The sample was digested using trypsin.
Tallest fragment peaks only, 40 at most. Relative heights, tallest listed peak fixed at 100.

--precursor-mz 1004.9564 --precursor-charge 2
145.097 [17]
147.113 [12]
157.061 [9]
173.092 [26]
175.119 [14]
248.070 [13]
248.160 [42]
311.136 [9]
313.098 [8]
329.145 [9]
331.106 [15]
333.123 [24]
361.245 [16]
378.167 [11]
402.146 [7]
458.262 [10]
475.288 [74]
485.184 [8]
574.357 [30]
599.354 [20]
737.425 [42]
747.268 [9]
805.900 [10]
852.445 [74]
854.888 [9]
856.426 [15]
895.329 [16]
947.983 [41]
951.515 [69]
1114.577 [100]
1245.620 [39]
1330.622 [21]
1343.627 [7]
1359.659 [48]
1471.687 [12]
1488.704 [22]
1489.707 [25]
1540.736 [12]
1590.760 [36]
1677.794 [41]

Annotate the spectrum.
1114.577: y9
852.445: y7
475.288: y4
951.515: y8
1359.659: y11
248.160: y2
737.425: y6
1245.620: y10
574.357: y5
173.092: b2
1489.707: y12 13C
333.123: b3
1488.704: y12
145.097: a2
361.245: y3
895.329: b8
248.070: internal-C(+57.02)S
1471.687: y12-NH3
147.113: y1
378.167: internal-YVD
458.262: y4-NH3
747.268: b7-NH3
402.146: b4-H2O

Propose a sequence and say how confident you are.
* TAC(+57.02)STENMYVDYVNITK (confident)